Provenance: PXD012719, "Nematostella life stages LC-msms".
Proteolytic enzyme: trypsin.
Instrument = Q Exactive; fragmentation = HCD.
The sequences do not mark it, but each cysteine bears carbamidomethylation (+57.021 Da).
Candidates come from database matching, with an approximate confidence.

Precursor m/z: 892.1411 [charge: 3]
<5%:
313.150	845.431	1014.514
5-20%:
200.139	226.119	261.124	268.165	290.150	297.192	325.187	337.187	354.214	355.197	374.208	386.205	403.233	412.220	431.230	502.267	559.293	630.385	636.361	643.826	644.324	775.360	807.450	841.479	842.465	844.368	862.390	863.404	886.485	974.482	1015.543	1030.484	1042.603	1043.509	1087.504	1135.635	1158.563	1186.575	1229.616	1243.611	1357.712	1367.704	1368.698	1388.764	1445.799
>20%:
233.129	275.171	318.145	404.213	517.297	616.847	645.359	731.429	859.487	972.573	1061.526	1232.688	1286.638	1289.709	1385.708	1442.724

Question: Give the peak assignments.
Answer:
- 200.139: b2
- 226.119: PAG internal
- 233.129: PY-CO internal
- 261.124: PY internal
- 268.165: PGL internal
- 275.171: y3
- 297.192: b3
- 313.150: SPAG internal
- 318.145: GPY internal
- 325.187: PAGV internal
- 337.187: b4-NH3
- 354.214: b4
- 355.197: PGLS internal
- 374.208: PYL internal
- 386.205: y4-H2O
- 404.213: y4
- 431.230: GPYL internal
- 502.267: PYLQ internal
- 517.297: y5
- 616.847: y11^2
- 630.385: y6
- 643.826: b14^2
- 644.324: b14^2 isotope
- 645.359: y12^2
- 731.429: y7
- 807.450: y16^2
- 841.479: y8-H2O
- 842.465: y8-NH3
- 859.487: y8
- 972.573: y9
- 1014.514: b21-NH3^2
- 1043.509: b11-H2O
- 1061.526: b11
- 1135.635: y10
- 1229.616: b13
- 1232.688: y11
- 1286.638: b14
- 1289.709: y12
- 1357.712: a15
- 1367.704: b15-H2O
- 1368.698: b15-H2O isotope
- 1385.708: b15
- 1442.724: b16
- 1445.799: y14

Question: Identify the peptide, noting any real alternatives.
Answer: {"AKPGLSSFGESPAGVGPYLQTLIEGAK": "confident, 99%"}